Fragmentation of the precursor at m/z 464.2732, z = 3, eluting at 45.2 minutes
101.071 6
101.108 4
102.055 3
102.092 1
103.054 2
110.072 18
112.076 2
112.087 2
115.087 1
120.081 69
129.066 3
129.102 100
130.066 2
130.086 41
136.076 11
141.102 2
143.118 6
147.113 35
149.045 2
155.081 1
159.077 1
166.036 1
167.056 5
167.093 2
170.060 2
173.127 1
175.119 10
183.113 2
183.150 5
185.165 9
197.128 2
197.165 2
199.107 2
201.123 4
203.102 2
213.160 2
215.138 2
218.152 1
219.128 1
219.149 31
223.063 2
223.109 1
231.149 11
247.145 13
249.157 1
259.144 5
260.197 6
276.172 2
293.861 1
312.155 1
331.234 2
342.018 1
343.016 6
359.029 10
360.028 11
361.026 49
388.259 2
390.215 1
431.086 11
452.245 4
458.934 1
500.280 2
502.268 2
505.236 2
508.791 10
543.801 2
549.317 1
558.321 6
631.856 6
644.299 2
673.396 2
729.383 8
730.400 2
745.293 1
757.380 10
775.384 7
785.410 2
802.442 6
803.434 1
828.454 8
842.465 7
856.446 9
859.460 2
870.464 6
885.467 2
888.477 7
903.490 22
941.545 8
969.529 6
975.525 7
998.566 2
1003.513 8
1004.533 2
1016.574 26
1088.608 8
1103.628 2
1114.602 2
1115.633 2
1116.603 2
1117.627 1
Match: KFVLTEREGALK [near certain]
Formula: C63H107N17O18
Theoretical neutral mass: 1389.7980 Da
Share of listed intensity explained: 49%
Bonds covered: 10 of 11
From protein: Arf-GAP with dual PH domain-containing protein 1 (ADAP1, O75689)
Protein positions: 150-161
Organism: Homo sapiens
Observed mass: 1389.798 Da
Order not fixed by the main ion series: R7-E8
Annotation:
- y_1, 147.113
- y_2, 260.197
- y_3, 331.234
- y_4, 388.259
- y_6, 673.396
- y_7, 802.442
- y_8, 903.490
- y_8^2+, 452.245
- y_9, 1016.574
- y_9^2+, 508.791
- y_10, 1115.633
- y_10^2+, 558.321
- y_11^2+, 631.856
- b_2, 276.172
- y_1-H2O, 129.102
- y_1-NH3, 130.086
- y_5-NH3, 500.280
- y_7-NH3, 785.410
- y_8-H2O, 885.467
- y_9-H2O, 998.566
- y_10-H2O^2+, 549.317
- b_2-NH3, 259.144
- b_10-NH3, 1114.602
- a_1, 101.108
- immonium E, 102.055
- immonium R-NH3, 112.087
- immonium F, 120.081

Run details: The sample originates from Homo sapiens. Recorded for this sample: material: peripheral blood mononuclear cells; treatment: inflammatory stimulation; extract: cytoplasmic protein fraction; method: Q Exactive, shotgun LC-MS/MS. Digestion was done with trypsin. The data were collected using HCD fragmentation.